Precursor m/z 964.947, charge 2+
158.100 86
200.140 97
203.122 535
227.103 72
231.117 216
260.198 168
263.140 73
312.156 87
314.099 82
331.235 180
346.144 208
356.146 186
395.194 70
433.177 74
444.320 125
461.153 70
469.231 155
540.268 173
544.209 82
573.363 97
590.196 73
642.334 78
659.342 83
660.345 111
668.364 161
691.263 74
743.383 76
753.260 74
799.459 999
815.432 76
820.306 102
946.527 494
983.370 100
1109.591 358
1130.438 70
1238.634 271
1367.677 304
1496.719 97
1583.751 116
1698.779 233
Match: MVDSEEEYFPEEIAKL
Certainty: high, 99%
Bonds covered: 12 of 15; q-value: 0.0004; From protein: Membrane-bound transcription factor site-1 protease (MBTPS1, Q14703); Position in protein: 695-710; Organism: Homo sapiens; Order not shown by the fragments: M1-V2, P10-E11, K15-L16
Annotated peaks: 200.140 internal-AK; 203.122 a2; 227.103 internal-PE; 231.117 b2; 260.198 y2; 331.235 y3; 346.144 b3; 356.146 internal-PEE; 433.177 b4; 444.320 y4; 461.153 internal-DSEE; 469.231 internal-PEEI; 540.268 internal-PEEIA; 544.209 b5-18; 573.363 y5; 668.364 internal-PEEIAK; 691.263 b6; 799.459 y7; 820.306 b7; 946.527 y8; 983.370 b8; 1109.591 y9; 1130.438 b9; 1238.634 y10; 1367.677 y11; 1496.719 y12; 1583.751 y13; 1698.779 y14

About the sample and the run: The sample originates from Homo sapiens. enzyme=chymotrypsin. The fragmentation method was HCD.